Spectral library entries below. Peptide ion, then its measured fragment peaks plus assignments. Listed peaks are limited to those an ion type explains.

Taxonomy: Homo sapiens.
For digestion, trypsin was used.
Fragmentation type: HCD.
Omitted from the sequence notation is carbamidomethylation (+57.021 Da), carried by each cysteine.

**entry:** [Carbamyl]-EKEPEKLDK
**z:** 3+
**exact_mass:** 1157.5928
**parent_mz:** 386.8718
mass/charge;Height;assignment
129.102;100;y1-H2O+
130.086;22;y1-NH3+
145.061;9;a1+
147.113;28;y1+
173.056;7;b1+
243.650;7;y4-NH3++
244.129;7;y2-H2O+
245.113;3;y2-NH3+
262.140;33;y2+
337.187;4;internal KEP-H2O
355.198;10;internal KEP
357.213;7;y3-H2O+
365.211;25;y6++
375.224;29;y3+
412.183;5;b3-H2O+
413.166;10;b3-NH3+
420.726;12;y7-H2O++
430.192;4;b3+
468.282;9;internal PEKL
484.240;3;internal KEPE
503.318;16;y4+
583.309;14;internal PEKLD
614.351;6;y5-H2O+
632.361;8;y5+
729.414;19;y6+
$$$$
Match confidence: 0.99